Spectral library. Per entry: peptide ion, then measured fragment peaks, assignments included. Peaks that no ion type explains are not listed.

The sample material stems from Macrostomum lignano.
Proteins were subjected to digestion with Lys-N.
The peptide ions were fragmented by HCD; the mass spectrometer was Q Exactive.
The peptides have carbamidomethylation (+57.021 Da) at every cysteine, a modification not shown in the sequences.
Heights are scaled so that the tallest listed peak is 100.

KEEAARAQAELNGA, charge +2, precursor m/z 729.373
542.773   100 [b10++]
1084.539   70 [b10]
599.316   58 [b11++]
720.859   49 [precursor-NH3++]
240.135   47 [b2-H2O]
656.337   46 [b12++]
244.093   45 [y3-NH3]
261.120   42 [y3]
1197.624   34 [b11]
1200.598   31 [y12]
147.077   28 [y2]
1329.640   26 [y13]
172.072   25 [int(NG)]
228.135   25 [int(LN)]
884.460   22 [b8]
243.109   22 [y3-H2O]
534.261   22 [b10-NH3++]
1183.572   21 [y12-NH3]
647.824   21 [b12-NH3++]
685.355   19 [b13++ iso1]
955.498   19 [b9]
357.177   18 [y4-NH3]
684.847   17 [b13++]
1071.555   16 [y11]
258.145   16 [b2]
201.087   15 [int(EA)]
356.193   15 [y4-H2O]
478.253   15 [b9++]
1169.630   15 [a11]
1312.619   15 [y13-NH3]
720.366   15 [precursor-H2O++]
1054.530   14 [y11-NH3]
1056.544   13 [a10]
927.501   11 [a9]
101.108   11 [a1]
1000.519   11 [y10]
590.804   11 [b11-NH3++]
1067.514   10 [b10-NH3]
241.119   10 [b2-NH3]
102.056   10 [immonium E]
442.734   10 [b8++]
676.336   10 [b13-NH3++]
387.188   9 [b3]
374.203   8 [y4]
Probability correct: 0.99

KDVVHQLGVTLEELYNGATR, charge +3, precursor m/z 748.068
681.333   100 [y6]
518.269   55 [y5]
1052.503   52 [y9]
923.459   51 [y8]
794.417   48 [y7]
136.076   42 [immonium Y]
530.302   33 [b10-H2O++]
404.226   32 [y4]
187.144   29 [int(TL-CO)]
215.140   28 [int(TL)]
439.249   24 [b8++]
539.307   23 [b10++]
976.560   19 [b9]
579.328   19 [b5]
110.072   18 [immonium H]
175.119   18 [y1]
226.119   17 [b2-H2O]
488.783   16 [b9++]
1165.585   16 [y10]
660.372   14 [b12++]
1266.636   14 [y11]
724.893   13 [b13++]
243.134   13 [int(LE)]
877.490   13 [b8]
259.093   12 [int(EE)]
707.384   12 [b6]
102.056   12 [immonium E]
820.468   11 [b7]
372.177   11 [int(LEE)]
595.850   10 [b11++]
101.072   9 [immonium Q]
354.196   9 [b6++]
266.125   9 [int(HQ)]
276.167   9 [y2]
1077.610   9 [b10]
244.129   9 [b2]
442.267   9 [b4]
410.738   8 [b7++]
1034.488   8 [y9-H2O]
501.242   8 [y5-NH3]
1059.598   7 [b10-H2O]
905.447   6 [y8-H2O]
344.181   6 [int(TLE)]
101.108   6 [a1]
Probability correct: 0.99